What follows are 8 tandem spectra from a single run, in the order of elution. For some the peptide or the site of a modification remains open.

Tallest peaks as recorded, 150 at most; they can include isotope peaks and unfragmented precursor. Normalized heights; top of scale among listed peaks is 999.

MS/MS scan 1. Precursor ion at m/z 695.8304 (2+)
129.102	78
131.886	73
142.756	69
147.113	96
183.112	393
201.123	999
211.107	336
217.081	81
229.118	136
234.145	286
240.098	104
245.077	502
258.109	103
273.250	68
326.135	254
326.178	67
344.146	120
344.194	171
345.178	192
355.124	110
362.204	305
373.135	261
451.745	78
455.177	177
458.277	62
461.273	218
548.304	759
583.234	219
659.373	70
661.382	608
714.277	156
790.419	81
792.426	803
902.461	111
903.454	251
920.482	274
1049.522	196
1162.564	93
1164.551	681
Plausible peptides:
- EVDE[-18.0106]QM[+15.9949]LSVQSK (medium, 75%)
- EVD[-18.0106]EQM[+15.9949]LSVQSK (very low, 5%)
Source protein: Tubulin beta-4A chain (TUBB4A, P04350)
Explained peaks (first sequence): 129.102 [y1-H2O] | 147.113 [y1] | 201.123 [a2] | 211.107 [b2-H2O] | 229.118 [b2] | 234.145 [y2] | 240.098 [E[-18.0106]Q internal] | 326.135 [b3-H2O] | 344.146 [b3] | 344.194 [y3-H2O] | 345.178 [y3-NH3] | 355.124 [DE[-18.0106]Q internal] | 362.204 [y3] | 455.177 [b4] | 461.273 [y4] | 548.304 [y5] | 583.234 [b5] | 661.382 [y6] | 790.419 [y7-H2O]

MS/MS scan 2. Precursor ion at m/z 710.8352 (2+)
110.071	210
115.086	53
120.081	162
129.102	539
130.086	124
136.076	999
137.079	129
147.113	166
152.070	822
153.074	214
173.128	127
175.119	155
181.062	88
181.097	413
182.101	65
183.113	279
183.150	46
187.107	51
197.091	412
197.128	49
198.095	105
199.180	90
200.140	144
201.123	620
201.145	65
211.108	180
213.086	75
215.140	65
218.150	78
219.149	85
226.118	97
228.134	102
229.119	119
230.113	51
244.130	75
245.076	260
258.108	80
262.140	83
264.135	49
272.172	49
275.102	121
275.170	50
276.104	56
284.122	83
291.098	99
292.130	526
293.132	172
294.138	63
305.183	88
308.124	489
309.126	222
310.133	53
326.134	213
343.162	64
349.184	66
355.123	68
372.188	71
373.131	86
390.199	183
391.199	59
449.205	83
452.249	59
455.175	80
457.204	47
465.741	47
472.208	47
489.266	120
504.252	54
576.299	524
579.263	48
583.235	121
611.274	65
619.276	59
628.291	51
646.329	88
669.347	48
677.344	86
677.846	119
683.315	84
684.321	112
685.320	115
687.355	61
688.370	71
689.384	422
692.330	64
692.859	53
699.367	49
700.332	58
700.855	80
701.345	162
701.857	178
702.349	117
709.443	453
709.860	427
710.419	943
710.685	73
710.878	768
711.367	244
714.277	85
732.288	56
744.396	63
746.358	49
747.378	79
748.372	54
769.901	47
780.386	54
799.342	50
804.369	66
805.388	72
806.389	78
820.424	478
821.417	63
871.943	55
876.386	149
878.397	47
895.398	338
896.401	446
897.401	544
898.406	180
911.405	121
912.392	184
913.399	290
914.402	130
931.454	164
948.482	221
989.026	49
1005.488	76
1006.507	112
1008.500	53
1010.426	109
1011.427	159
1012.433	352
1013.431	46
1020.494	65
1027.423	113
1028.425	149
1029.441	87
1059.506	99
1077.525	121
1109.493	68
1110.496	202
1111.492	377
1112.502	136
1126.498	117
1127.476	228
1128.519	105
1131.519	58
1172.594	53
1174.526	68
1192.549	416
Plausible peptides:
- EVDEQMLSVQS[+27.9949]K (fairly high, 90%)
Backbone bonds with an ion: 10 of 11; Source protein: Tubulin beta-4A chain (TUBB4A, P04350)
Explained peaks: 129.102 [y1-H2O] | 130.086 [y1-NH3] | 147.113 [y1] | 201.123 [a2] | 211.108 [b2-H2O] | 229.119 [b2] | 244.130 [y2-H2O] | 262.140 [y2] | 326.134 [b3-H2O] | 343.162 [VQS[+27.9949] internal] | 372.188 [y3-H2O] | 390.199 [y3] | 391.199 [y3 isotope] | 455.175 [b4-H2O] | 465.741 [y8-H2O++] | 489.266 [y4] | 576.299 [y5] | 583.235 [b5-H2O] | 689.384 [y6] | 714.277 [b6-H2O] | 732.288 [b6] | 820.424 [y7] | 931.454 [y8-NH3] | 948.482 [y8] | 1059.506 [y9-H2O] | 1077.525 [y9] | 1192.549 [y10]

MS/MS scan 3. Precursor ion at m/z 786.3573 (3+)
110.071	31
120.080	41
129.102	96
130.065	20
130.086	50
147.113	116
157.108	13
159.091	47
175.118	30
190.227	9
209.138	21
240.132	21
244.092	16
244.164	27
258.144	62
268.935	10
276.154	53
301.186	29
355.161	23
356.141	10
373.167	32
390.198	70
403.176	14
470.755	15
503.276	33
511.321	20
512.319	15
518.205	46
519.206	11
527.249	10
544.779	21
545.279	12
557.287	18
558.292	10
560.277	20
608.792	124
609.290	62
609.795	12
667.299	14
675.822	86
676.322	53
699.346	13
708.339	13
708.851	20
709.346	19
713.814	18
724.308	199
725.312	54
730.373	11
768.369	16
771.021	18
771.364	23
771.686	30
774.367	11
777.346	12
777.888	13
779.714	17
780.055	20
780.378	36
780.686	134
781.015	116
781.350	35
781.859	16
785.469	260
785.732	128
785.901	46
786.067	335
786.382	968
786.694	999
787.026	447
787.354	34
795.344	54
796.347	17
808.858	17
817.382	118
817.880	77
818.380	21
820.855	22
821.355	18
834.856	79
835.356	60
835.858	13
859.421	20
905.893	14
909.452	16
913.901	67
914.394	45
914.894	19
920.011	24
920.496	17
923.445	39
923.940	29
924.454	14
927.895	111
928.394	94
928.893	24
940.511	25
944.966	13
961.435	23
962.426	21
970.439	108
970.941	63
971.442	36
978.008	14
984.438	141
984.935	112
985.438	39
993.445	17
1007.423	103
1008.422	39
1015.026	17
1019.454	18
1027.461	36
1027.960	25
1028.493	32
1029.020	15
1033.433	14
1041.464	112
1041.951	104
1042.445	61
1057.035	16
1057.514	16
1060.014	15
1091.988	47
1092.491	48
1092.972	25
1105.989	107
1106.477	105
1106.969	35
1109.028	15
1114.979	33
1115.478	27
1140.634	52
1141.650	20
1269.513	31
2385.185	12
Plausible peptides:
- RYTMGDAPDFDRS[+27.9949]QWLNEK (fairly high, 85%)
Backbone bonds with an ion: 10 of 18
Explained peaks: 120.080 [imm(F)] | 129.102 [y1-H2O] | 130.086 [y1-NH3] | 147.113 [y1] | 159.091 [imm(W)] | 244.092 [S[+27.9949]Q internal] | 258.144 [y2-H2O] | 276.154 [y2] | 373.167 [y3-NH3] | 390.198 [y3] | 503.276 [y4] | 544.779 [y8++] | 545.279 [y8++ isotope] | 675.822 [y10++] | 676.322 [y10++ isotope] | 724.308 [b6] | 725.312 [b6 isotope] | 780.686 [parent-NH3+++] | 781.015 [parent-NH3+++ isotope] | 781.350 [parent-NH3+++ 2nd isotope] | 795.344 [b7] | 796.347 [b7 isotope] | 817.382 [y13++] | 817.880 [y13++ isotope] | 818.380 [y13++ 2nd isotope] | 834.856 [b14++] | 835.356 [b14++ isotope] | 835.858 [b14++ 2nd isotope] | 927.895 [b15++] | 928.394 [b15++ isotope] | 928.893 [b15++ 2nd isotope] | 984.438 [b16++] | 984.935 [b16++ isotope] | 985.438 [b16++ 2nd isotope] | 1007.423 [b9] | 1008.422 [b9 isotope] | 1019.454 [y17++] | 1041.464 [b17++] | 1105.989 [b18++] | 1269.513 [b11]

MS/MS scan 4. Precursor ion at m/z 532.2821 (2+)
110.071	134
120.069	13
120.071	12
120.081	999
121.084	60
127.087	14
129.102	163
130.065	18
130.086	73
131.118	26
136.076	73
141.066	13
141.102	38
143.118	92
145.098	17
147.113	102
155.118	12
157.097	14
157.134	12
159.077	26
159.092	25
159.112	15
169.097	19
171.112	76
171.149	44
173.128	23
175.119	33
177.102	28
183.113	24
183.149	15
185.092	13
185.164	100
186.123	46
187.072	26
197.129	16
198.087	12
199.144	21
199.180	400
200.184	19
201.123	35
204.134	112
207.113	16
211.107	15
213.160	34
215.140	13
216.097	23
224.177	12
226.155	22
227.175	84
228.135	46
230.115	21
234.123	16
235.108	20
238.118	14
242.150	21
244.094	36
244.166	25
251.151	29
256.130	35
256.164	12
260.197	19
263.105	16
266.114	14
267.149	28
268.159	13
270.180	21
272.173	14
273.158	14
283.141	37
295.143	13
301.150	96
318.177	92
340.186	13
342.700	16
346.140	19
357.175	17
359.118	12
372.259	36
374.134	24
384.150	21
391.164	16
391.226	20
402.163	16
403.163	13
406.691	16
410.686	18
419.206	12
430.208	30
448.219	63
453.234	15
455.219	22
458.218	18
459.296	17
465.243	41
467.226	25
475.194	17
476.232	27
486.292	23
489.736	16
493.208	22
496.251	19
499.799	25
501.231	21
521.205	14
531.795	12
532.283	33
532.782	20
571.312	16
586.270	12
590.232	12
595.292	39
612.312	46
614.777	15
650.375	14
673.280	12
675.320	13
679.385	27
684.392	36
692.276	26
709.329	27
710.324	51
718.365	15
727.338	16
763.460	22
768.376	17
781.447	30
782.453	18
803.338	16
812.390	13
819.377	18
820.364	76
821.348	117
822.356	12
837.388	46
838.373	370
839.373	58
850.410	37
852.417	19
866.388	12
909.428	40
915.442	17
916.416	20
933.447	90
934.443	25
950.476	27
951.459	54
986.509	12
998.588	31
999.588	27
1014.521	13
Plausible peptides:
- LLQD[-18.0106]FFNGK (medium, 75%)
Explained peaks: 120.081 [imm(F)] | 121.084 [imm(F) isotope] | 129.102 [y1-H2O] | 130.086 [y1-NH3] | 147.113 [y1] | 186.123 [y2-H2O] | 199.180 [a2] | 200.184 [a2 isotope] | 204.134 [y2] | 227.175 [b2] | 242.150 [LQ internal] | 267.149 [FF-CO internal] | 295.143 [FF internal] | 301.150 [y3-NH3] | 318.177 [y3] | 410.686 [y7-NH3++] | 448.219 [y4-NH3] | 465.243 [y4] | 467.226 [y8-NH3++] | 532.283 [parent++] | 532.782 [parent++ isotope] | 595.292 [y5-NH3] | 612.312 [y5] | 709.329 [y6] | 819.377 [y7-H2O] | 820.364 [y7-NH3] | 837.388 [y7] | 933.447 [y8-NH3] | 934.443 [y8-NH3 isotope] | 950.476 [y8]

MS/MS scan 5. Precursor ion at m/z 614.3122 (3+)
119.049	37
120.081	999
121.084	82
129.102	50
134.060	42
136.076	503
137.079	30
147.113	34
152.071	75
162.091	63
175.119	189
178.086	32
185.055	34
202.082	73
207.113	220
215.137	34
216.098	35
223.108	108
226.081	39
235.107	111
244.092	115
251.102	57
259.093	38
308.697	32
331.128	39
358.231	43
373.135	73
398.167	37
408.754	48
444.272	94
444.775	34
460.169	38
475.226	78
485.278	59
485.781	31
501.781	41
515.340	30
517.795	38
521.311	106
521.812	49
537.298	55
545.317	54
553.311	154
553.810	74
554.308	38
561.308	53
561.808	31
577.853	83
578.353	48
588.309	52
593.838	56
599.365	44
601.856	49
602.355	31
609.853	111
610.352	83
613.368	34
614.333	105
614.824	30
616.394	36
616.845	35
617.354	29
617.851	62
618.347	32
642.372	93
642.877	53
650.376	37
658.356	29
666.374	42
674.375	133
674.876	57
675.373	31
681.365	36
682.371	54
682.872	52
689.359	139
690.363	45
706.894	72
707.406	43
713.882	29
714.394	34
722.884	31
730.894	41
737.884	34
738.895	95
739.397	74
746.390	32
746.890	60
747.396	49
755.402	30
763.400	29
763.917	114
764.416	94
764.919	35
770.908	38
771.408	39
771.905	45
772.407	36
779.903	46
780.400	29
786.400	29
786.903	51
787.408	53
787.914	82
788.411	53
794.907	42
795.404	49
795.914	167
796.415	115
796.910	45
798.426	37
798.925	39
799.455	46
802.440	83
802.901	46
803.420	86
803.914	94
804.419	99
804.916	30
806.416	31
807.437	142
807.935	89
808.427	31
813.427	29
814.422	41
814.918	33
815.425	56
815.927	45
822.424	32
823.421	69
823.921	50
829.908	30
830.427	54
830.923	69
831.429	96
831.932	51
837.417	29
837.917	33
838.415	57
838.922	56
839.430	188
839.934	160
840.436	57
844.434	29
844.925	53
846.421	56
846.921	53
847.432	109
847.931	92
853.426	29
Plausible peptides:
- FSNEEIAM[+31.9898]ATVTALRR (fairly high, 90%)
Backbone bonds with an ion: 12 of 15
Explained peaks: 120.081 [imm(F)] | 121.084 [imm(F) isotope] | 175.119 [y1] | 207.113 [a2] | 235.107 [b2] | 308.697 [y5++] | 358.231 [y6++] | 373.135 [NEE internal] | 408.754 [y7++] | 444.272 [y8++] | 444.775 [y8++ isotope] | 460.169 [SNEE internal] | 515.340 [y4] | 561.308 [y10++] | 561.808 [y10++ isotope] | 599.365 [y5-NH3] | 616.394 [y5] | 617.851 [y11++] | 618.347 [y11++ isotope] | 682.371 [y12++] | 682.872 [y12++ isotope] | 737.884 [y13-H2O++] | 746.890 [y13++] | 747.396 [y13++ isotope] | 794.907 [y14-H2O++] | 795.404 [y14-NH3++] | 803.914 [y14++] | 804.419 [y14++ isotope] | 804.916 [y14++ 2nd isotope] | 838.415 [y15-H2O++] | 838.922 [y15-H2O++ isotope] | 847.432 [y15++] | 847.931 [y15++ isotope]

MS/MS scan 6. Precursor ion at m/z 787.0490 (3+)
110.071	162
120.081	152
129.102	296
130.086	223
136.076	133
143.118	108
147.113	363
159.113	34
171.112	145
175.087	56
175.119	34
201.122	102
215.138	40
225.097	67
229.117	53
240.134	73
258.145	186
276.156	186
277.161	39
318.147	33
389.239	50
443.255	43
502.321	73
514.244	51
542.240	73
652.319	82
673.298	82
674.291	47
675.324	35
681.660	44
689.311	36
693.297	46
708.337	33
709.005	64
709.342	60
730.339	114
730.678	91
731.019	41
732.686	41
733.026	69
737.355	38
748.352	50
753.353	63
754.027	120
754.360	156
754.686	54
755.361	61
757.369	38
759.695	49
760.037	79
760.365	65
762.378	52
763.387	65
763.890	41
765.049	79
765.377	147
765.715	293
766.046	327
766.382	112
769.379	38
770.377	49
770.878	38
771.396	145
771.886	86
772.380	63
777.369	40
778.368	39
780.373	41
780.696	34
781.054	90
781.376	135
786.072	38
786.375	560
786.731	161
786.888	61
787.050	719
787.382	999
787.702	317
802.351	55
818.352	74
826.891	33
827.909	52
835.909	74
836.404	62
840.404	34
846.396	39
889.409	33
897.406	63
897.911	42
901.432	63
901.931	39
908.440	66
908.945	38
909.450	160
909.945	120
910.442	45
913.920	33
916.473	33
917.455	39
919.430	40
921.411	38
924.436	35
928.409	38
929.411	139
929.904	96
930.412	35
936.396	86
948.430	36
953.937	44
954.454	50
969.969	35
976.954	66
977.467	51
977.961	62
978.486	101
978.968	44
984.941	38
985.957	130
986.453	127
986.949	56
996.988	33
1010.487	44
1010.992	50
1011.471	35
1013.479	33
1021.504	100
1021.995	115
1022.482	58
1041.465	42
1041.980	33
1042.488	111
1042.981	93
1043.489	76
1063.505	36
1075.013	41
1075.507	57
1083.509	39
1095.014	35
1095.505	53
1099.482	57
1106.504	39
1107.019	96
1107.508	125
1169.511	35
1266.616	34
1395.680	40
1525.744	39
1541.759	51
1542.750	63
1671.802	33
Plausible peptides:
- VAM[+15.9949]SHFEP[+15.9949]SEYIRYDLLEK (low, 60%)
Explained peaks: 110.071 [imm(H)] | 120.081 [imm(F)] | 129.102 [y1-H2O] | 130.086 [y1-NH3] | 136.076 [imm(Y)] | 143.118 [a2] | 147.113 [y1] | 171.112 [b2] | 201.122 [DL-CO internal] | 225.097 [SH internal] | 229.117 [DL internal] | 258.145 [y2-H2O] | 276.156 [y2] | 277.161 [y2 isotope] | 318.147 [b3] | 389.239 [y3] | 502.321 [y4] | 514.244 [a5] | 542.240 [b5] | 689.311 [b6] | 754.027 [y18+++] | 754.360 [y18+++ isotope] | 762.378 [P[+15.9949]SEYIR internal] | 763.387 [y6-NH3] | 765.715 [parent-CH4SO+++] | 766.046 [parent-CH4SO+++ isotope] | 766.382 [parent-CH4SO+++ 2nd isotope] | 771.396 [y12++] | 781.054 [parent-H2O+++] | 781.376 [parent-NH3+++] | 787.050 [parent+++] | 787.382 [parent+++ isotope] | 818.352 [b7] | 835.909 [y13++] | 836.404 [y13++ isotope] | 909.450 [y14++] | 909.945 [y14++ isotope] | 910.442 [y14++ 2nd isotope] | 929.411 [b15++] | 976.954 [b16-H2O++] | 985.957 [b16++] | 986.453 [b16++ isotope] | 986.949 [b16++ 2nd isotope] | 1021.504 [y16++] | 1042.488 [b17++] | 1042.981 [b17++ isotope] | 1043.489 [b17++ 2nd isotope] | 1095.014 [y17++] | 1107.019 [b18++]

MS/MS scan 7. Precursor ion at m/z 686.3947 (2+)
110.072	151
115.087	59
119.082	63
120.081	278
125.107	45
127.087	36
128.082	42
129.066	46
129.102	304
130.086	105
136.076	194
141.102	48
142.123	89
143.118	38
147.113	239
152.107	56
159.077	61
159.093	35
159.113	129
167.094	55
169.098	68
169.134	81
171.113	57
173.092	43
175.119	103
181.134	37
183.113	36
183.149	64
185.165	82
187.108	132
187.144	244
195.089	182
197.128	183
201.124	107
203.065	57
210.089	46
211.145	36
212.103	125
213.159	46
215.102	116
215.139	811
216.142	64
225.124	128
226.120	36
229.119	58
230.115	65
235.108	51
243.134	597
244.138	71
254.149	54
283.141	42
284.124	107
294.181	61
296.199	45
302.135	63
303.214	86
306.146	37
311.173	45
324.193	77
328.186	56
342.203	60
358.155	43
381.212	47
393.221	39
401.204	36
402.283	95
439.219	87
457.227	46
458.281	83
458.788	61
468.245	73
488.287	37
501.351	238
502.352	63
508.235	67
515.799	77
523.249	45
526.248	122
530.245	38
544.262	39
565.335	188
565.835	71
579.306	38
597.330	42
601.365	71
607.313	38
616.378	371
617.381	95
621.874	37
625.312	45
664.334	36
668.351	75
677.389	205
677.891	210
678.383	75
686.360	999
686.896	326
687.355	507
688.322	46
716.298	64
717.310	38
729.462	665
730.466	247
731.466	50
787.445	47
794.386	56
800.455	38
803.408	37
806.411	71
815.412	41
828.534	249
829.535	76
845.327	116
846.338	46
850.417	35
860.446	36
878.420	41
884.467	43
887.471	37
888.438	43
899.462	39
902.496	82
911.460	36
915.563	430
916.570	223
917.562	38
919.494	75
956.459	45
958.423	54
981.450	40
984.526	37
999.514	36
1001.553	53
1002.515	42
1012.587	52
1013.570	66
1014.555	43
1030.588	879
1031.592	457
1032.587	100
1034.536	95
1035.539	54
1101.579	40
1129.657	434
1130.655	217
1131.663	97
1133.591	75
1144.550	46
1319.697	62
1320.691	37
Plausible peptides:
- ELVDSVLDVVRK (high, 99%)
Backbone bonds with an ion: 11 of 11
Explained peaks: 129.102 [y1-H2O] | 130.086 [y1-NH3] | 147.113 [y1] | 159.113 [SV-CO internal] | 169.098 [SV-H2O internal] | 185.165 [LV-CO internal] | 187.108 [SV internal] | 201.124 [LD-CO internal] | 203.065 [DS internal] | 213.159 [LV internal] | 215.102 [VD internal] | 215.139 [a2] | 216.142 [a2 isotope] | 225.124 [b2-H2O] | 229.119 [LD internal] | 243.134 [b2] | 244.138 [b2 isotope] | 284.124 [VDS-H2O internal] | 302.135 [VDS internal] | 303.214 [y2] | 324.193 [b3-H2O] | 328.186 [LVD internal] | 342.203 [b3] | 401.204 [VDSV internal] | 402.283 [y3] | 439.219 [b4-H2O] | 457.227 [b4] | 458.281 [y8++] | 458.788 [y8++ isotope] | 501.351 [y4] | 502.352 [y4 isotope] | 515.799 [y9++] | 526.248 [b5-H2O] | 544.262 [b5] | 565.335 [y10++] | 565.835 [y10++ isotope] | 616.378 [y5] | 617.381 [y5 isotope] | 621.874 [y11++] | 677.389 [parent-H2O++] | 677.891 [parent-H2O++ isotope] | 729.462 [y6] | 730.466 [y6 isotope] | 731.466 [y6 2nd isotope] | 828.534 [y7] | 829.535 [y7 isotope] | 915.563 [y8] | 916.570 [y8 isotope] | 1012.587 [y9-H2O] | 1013.570 [y9-NH3] | 1030.588 [y9] | 1031.592 [y9 isotope] | 1032.587 [y9 2nd isotope] | 1129.657 [y10] | 1130.655 [y10 isotope] | 1131.663 [y10 2nd isotope]

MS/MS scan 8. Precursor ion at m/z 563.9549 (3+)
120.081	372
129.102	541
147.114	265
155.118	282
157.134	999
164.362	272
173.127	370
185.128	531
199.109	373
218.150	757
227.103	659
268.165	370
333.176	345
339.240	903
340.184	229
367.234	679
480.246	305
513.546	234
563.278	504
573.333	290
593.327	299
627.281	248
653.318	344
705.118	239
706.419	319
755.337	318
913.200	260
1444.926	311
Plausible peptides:
- ALTVPE[-18.0106]LTQQM[+15.9949]FDAK (low, 55%)
- ALT[-18.0106]VPELTQQM[+15.9949]FDAK (very low, 15%)
- ALTVPELT[-18.0106]QQM[+15.9949]FDAK (very low, 15%)
Explained peaks (first sequence): 120.081 [imm(F)] | 129.102 [y1-H2O] | 147.114 [y1] | 157.134 [a2] | 185.128 [b2] | 218.150 [y2] | 268.165 [b3-H2O] | 333.176 [y3] | 367.234 [b4-H2O] | 480.246 [y4] | 563.278 [y5-CH4SO] | 593.327 [b6] | 627.281 [y5] | 653.318 [y11++] | 706.419 [b7] | 755.337 [y6]

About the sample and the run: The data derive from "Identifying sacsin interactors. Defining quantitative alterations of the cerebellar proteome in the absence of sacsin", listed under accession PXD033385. Organisms in this study: Homo sapiens and Mus musculus. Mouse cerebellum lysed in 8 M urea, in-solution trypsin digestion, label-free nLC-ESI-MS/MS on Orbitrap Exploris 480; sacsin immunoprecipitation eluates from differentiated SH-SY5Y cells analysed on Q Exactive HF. Experimental condition: strain: C57BL/6; material: cerebellum; genotype: wild type; extract: whole tissue lysate (8 M urea); method: Orbitrap Exploris 480. Digestion protease: trypsin. Note that fragmentation was by HCD.